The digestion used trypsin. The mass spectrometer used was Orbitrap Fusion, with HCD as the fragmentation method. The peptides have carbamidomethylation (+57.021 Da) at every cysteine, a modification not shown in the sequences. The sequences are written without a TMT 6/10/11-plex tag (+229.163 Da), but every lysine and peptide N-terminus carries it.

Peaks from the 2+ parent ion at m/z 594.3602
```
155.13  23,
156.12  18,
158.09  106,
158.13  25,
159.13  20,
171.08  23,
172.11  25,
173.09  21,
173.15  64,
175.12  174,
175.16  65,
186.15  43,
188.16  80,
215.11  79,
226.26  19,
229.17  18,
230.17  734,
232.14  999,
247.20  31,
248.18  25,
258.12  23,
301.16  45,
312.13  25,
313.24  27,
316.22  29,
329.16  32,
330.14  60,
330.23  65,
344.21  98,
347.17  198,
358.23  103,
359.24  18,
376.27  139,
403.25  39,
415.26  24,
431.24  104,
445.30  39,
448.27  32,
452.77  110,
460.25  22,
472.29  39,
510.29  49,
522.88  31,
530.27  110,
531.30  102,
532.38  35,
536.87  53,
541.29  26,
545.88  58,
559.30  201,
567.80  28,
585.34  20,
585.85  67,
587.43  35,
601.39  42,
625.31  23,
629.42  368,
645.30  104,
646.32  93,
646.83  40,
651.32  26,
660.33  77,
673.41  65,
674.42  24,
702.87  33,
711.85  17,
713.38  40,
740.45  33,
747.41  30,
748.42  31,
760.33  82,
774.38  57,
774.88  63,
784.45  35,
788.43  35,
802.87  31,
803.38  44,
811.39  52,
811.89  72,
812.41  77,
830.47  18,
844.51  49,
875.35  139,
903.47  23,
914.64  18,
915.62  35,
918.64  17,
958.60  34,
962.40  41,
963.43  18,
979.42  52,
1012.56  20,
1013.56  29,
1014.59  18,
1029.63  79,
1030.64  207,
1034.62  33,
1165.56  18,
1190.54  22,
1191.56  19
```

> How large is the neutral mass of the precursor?
Multiplying (m/z − 1.00728) by 2 gives a neutral mass of 1186.706 Da.

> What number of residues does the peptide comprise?
7 residues in total.

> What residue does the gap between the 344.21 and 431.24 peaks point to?
The observed gap, 87.03, agrees with the residue mass of serine (S), 87.03.

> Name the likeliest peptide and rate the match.
NSQPGVK
How sure: 0.99

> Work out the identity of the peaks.
cleaved tag at 230.17 | y4 at 629.42 | b3 at 559.30 | y1 at 376.27 | b2 at 431.24 | a3 at 531.30 | b1 at 344.21 | prec-NH3^2 at 585.85 | y6 at 844.51 | b5 at 713.38 | a2 at 403.25 | y5-NH3 at 740.45 | a1 at 316.22 | b3-H2O at 541.29

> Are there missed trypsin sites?
No, none.

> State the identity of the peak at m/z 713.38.
m/z 713.38 = b5; the first 5 residues (NSQPG), charge 1+.

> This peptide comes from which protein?
RNA-binding protein 34 (RBM34, P42696), residues 145 to 151.